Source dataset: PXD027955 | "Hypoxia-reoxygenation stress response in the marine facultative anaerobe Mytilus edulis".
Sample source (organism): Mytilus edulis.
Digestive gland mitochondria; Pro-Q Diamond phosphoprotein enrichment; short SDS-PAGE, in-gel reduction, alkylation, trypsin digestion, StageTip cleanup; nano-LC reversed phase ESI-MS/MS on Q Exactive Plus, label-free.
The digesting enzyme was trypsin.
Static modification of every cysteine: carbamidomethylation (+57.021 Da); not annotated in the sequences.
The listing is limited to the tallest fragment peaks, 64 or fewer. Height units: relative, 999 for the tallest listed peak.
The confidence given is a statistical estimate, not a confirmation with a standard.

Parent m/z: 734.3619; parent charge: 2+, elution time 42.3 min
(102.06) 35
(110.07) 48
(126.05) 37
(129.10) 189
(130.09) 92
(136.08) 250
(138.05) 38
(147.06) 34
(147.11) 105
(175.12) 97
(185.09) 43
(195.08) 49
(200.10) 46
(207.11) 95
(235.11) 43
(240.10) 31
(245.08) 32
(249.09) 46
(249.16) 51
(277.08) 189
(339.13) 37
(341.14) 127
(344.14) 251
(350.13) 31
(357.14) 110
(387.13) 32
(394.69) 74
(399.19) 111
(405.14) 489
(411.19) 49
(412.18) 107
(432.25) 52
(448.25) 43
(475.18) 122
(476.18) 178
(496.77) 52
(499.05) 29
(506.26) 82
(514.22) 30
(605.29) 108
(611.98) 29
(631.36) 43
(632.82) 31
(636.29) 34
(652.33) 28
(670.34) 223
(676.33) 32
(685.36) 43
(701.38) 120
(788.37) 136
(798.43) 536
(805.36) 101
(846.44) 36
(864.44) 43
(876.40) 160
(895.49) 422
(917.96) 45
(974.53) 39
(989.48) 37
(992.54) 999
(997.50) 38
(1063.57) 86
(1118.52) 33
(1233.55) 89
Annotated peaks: 102.06 Imm-E | 129.10 y1-H2O | 130.09 y1-NH3 | 147.11 y1 | 200.10 internal QA | 249.09 a2 | 277.08 b2 | 341.14 b3-CH4SO | 387.13 b3-H2O | 405.14 b3 | 411.19 internal PPTD | 412.18 b4-CH4SO | 448.25 y8²⁺ | 476.18 b4 | 496.77 y9²⁺ | 605.29 internal PPPPTD | 652.33 y12-NH3²⁺ | 701.38 y6 | 798.43 y7 | 895.49 y8 | 974.53 y9-H2O | 992.54 y9 | 1063.57 y10
ID: M(ox)EQAPPPPTDQIK
P(correct): 0.99
Lower-ranked matches: none close
PTMs: oxidation on M1 | Chemical formula: C63H102N16O22S | Mass error: +1.2 ppm | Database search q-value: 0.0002 | From protein: receptor protein-tyrosine kinase (MEDL_3471, A0A8S3PYB7) | Residues: 845-857 | Residues the ladder does not order: M1-E2, P8-I12